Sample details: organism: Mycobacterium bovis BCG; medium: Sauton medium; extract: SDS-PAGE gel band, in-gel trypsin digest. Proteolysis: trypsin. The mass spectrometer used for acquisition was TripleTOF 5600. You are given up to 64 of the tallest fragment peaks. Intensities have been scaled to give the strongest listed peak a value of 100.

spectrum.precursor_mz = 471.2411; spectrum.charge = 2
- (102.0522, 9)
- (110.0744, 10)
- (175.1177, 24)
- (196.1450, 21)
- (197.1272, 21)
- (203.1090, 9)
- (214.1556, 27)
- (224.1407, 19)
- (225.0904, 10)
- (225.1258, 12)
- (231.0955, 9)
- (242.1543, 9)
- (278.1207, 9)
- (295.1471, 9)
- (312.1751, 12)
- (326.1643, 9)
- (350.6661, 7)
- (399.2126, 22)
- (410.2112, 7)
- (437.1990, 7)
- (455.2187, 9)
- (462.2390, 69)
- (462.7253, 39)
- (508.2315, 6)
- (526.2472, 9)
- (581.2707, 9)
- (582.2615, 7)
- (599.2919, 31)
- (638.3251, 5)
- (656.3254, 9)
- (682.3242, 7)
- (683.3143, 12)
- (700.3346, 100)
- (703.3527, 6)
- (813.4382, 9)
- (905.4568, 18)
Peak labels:
imm E	102.0522
y1	175.1177
a2	214.1556
b2-18	224.1407
b2-17	225.1258
int(TE)	231.0955
b2	242.1543
y2-17	295.1471
y2	312.1751
b3-17	326.1643
y6^2+	350.6661
y3	399.2126
b4-17	455.2187
precursor-18^2+	462.2390
precursor-17^2+	462.7253
b5-17	526.2472
y5-18	581.2707
y5-17	582.2615
y5	599.2919
y6-18	682.3242
y6-17	683.3143
y6	700.3346
y7	813.4382
Candidate peptides: {"QLTEASHR": "99%"}
Modifications: none
Elemental formula: C38H64N14O14
Matched intensity: 77%
Cleavages seen: 6 of 7
Measured neutral mass: 940.468 Da
Residues the ladder does not order: E4-A5